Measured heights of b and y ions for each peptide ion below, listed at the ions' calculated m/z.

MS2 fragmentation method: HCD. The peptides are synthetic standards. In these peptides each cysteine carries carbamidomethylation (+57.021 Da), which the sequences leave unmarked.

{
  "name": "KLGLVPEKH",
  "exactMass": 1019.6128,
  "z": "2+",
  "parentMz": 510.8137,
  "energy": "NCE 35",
  "m_z": [156.08,242.19,284.17,412.29,413.21,446.77,510.27,511.36,609.34,737.46,779.44,865.55,892.53],
  "relInt": [999,40,67,20,8,11,266,49,46,37,137,64,60],
  "annotation": ["y1+","b2+","y2+","b4+","y3+","y8++","y4+","b5+","y5+","b7+","y7+","b8+","y8+"]
}

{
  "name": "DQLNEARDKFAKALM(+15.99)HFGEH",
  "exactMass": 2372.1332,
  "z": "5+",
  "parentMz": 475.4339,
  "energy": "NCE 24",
  "m_z": [156.08,244.09,342.14,357.18,477.91,568.29,578.78,591.97,634.98,652.32,673.00],
  "relInt": [618,999,181,63,111,122,106,108,182,109,404],
  "annotation": ["y1+","b2+","y3+","b3+","y12+++","y14+++","y10++","y15+++","y16+++","y11++","y17+++"]
}

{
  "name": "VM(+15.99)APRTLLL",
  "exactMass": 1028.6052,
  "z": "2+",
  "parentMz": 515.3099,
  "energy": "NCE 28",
  "m_z": [132.10,245.19,247.11,318.15,336.68,393.22,449.76,465.78,571.30,615.42,672.35,712.47,783.51,785.43,898.52,930.54],
  "relInt": [198,172,288,127,31,316,150,50,12,18,42,444,999,455,352,161],
  "annotation": ["y1+","y2+","b2+","b3+","b6++","b7++","b8++","y8++","b5+","y5+","b6+","y6+","y7+","b7+","b8+","y8+"]
}